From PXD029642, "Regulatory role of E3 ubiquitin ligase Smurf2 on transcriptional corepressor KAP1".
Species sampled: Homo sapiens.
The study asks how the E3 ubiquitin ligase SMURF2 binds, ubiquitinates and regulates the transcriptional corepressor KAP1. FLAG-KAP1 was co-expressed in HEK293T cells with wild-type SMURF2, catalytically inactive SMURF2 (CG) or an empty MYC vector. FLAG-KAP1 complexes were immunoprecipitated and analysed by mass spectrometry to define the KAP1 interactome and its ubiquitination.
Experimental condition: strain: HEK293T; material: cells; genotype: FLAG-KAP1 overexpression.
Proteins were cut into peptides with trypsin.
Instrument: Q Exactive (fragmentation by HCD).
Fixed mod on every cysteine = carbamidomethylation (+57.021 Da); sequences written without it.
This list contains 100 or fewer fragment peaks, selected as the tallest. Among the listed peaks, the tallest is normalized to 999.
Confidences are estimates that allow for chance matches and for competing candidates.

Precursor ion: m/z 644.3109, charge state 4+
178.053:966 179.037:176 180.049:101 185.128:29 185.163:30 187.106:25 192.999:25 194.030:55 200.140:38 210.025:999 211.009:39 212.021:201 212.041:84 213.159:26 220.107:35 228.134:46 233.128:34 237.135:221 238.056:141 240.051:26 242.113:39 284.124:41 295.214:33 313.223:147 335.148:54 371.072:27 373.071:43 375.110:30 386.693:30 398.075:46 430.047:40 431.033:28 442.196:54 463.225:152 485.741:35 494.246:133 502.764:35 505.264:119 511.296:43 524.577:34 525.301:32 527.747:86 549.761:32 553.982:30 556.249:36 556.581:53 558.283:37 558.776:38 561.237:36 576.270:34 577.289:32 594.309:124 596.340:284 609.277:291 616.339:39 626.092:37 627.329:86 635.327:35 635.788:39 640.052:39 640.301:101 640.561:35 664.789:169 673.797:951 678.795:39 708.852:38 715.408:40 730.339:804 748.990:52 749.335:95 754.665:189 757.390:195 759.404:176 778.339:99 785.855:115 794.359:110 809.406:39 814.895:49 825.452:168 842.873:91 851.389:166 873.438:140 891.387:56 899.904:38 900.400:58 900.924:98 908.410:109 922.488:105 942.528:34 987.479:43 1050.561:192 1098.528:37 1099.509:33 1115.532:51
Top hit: KLAPDAYNNQIEYEHRAPECR, 0.99
Chemical formula: C110H168N34O36S
Theoretical neutral mass: 2573.2081 Da
Explained intensity: 46%
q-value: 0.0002
Protein match: Methylcytosine dioxygenase TET2 (TET2, Q6N021)
Species: Homo sapiens
Precursor neutral mass: 2573.214 Da
Stretches of unproven order: K1-L2, P4-D5, H15-A17, P18-E19, C20-R21
Peak annotations: y2 at 335.148 | y4 at 561.237 | y7(2+) at 463.225 | y8(2+) at 527.747 | y9(2+) at 609.277 | y10(2+) at 673.797 | y11(2+) at 730.339 | y12(2+) at 794.359 | y13(2+) at 851.389 | y14(2+) at 908.410 | y18(3+) at 754.665 | y19(3+) at 778.339 | b3 at 313.223 | b5 at 525.301 | b6 at 596.340 | b7 at 759.404 | b8 at 873.438 | b9 at 987.479 | b9(2+) at 494.246 | b10 at 1115.532 | b10(2+) at 558.283 | y10-H2O(2+) at 664.789 | y12-NH3(2+) at 785.855 | y13-NH3(2+) at 842.873 | y14-NH3(2+) at 899.904 | b3-H2O at 295.214 | b9-NH3(2+) at 485.741 | b10-NH3 at 1098.528 | b10-NH3(2+) at 549.761 | parent-NH3(4+) at 640.052 | int(LA) at 185.128 | int(APD) at 284.124 | parent-NH3(4+) isotope at 640.301 | y14-NH3(2+) isotope at 900.400